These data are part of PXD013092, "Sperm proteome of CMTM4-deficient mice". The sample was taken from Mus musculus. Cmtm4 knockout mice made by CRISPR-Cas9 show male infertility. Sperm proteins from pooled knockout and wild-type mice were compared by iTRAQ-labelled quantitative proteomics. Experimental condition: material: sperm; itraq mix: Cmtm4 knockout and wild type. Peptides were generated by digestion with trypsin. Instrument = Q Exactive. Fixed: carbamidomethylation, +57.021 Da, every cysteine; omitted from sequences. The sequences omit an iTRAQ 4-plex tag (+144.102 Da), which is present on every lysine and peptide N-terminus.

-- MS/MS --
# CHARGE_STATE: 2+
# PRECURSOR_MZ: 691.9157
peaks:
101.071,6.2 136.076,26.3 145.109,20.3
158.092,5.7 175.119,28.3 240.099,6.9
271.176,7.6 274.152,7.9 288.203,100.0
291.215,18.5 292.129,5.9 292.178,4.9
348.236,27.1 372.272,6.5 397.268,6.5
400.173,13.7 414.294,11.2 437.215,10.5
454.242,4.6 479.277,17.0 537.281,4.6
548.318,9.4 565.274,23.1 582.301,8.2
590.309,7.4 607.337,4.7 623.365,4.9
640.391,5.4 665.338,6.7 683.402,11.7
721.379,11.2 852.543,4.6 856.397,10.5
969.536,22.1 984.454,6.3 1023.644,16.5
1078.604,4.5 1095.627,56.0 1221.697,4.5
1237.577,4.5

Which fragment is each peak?
Imm-Q at 101.071 | intact tag at 145.109 | y1-NH3 at 158.092 | y1 at 175.119 | y2-NH3 at 271.176 | y2 at 288.203 | b2-NH3 at 397.268 | b2 at 414.294 | b8++ at 548.318 | b4-NH3 at 623.365 | b4 at 640.391 | p-NH3++ at 683.402 | b6 at 852.543 | y8 at 969.536 | b8-NH3 at 1078.604 | b8 at 1095.627

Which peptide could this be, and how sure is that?
1. LRPEVLQDLR (prob. 99%)

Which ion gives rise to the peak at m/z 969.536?
That peak, m/z 969.536, is y8: the last 8 residues (PEVLQDLR), charge 1+.

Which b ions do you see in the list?
b2, b4, b6 and b8.

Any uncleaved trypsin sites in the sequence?
None present.

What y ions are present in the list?
y1, y2 and y8.